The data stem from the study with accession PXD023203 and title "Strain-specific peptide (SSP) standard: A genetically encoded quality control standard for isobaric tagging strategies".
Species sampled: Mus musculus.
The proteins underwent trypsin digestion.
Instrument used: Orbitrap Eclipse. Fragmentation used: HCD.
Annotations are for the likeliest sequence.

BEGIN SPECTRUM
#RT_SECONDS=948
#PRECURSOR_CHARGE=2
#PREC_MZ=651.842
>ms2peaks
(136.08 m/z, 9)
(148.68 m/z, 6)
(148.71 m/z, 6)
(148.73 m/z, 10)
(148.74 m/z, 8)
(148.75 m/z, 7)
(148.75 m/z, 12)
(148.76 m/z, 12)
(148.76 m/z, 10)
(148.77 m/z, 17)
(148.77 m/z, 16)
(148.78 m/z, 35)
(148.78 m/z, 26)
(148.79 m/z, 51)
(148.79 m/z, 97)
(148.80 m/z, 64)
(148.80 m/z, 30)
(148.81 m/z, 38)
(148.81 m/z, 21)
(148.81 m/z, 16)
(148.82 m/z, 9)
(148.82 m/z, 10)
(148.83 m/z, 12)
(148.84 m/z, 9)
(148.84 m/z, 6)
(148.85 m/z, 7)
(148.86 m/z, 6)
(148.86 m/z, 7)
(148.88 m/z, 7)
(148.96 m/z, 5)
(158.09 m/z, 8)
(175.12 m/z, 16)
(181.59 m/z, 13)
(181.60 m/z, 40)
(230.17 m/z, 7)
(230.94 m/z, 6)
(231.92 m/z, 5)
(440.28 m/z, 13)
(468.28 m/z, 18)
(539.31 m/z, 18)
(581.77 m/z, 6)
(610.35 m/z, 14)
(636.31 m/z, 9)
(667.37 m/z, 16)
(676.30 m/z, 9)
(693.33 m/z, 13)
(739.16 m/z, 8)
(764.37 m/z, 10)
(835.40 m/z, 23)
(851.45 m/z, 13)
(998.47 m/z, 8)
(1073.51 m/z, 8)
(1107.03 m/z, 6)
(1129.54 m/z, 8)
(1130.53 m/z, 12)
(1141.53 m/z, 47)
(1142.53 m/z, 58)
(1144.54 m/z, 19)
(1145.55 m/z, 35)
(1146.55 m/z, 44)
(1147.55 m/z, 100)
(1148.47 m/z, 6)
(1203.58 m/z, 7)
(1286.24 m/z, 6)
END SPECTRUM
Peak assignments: 175.12 is y1 +R, 636.31 is y6, 693.33 is y7 +G, 764.37 is y8 +A, 835.40 is y9 +A, 468.28 is b1 +[TMTpro]-Y, 539.31 is b2 +A, 610.35 is b3 +A, 667.37 is b4 +G, 851.45 is b6 +PS, 158.09 is y1-NH3, 676.30 is y7-NH3, 440.28 is a1, 136.08 is immonium Y
Proposed sequence: [TMTpro]-YAAGPSYGGR
Estimated probability: 99%
Mods: a TMTpro tag on the N-terminus
Chemical formula: C52[13C]7H88N14[15N]2O17
Share of listed intensity explained: 16%
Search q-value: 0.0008
Organism: Mus musculus
Stretches of unproven order: P5-S6, Y7-G9